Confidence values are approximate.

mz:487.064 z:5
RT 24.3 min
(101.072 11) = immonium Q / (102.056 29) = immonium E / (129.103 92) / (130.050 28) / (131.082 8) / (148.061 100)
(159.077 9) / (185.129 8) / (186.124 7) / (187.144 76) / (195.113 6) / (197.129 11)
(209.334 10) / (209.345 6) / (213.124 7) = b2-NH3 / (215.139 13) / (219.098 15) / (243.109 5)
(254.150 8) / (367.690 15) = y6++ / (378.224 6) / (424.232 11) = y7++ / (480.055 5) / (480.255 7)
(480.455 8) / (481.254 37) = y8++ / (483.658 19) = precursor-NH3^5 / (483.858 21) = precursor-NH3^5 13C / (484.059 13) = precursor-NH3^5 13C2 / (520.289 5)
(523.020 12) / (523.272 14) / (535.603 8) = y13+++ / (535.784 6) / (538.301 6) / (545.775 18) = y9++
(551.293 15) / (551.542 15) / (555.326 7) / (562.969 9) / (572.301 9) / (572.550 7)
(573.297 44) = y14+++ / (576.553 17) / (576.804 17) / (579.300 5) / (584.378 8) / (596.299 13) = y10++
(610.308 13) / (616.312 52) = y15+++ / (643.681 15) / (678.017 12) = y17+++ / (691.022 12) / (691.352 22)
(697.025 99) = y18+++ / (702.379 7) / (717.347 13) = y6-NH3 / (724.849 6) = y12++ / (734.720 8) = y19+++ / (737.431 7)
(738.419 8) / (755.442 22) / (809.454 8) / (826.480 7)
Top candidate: KTLGGKEIRQETENISVRGRC[+57.0215] (99%)
PTMs: carbamidomethylation on C21
Formula: C99H175N35O34S
Calculated monoisotopic mass: 2430.2761 Da
Bonds covered: 12 of 20
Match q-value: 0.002
Precursor neutral mass: 2430.284 Da
Specificity: one end was not made by the enzyme
Residues whose order the peaks leave open: K1-T2, G5-K6, Q10-E11, S16-C21

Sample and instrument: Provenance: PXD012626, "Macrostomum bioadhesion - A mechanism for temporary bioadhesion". Source organism: Macrostomum lignano. The sample: strain: DV1; material: tail tissue; extract: deglycosylated. Digestion of the proteins employed Lys-N. Fragmentation was carried out by HCD, with Q Exactive as the instrument.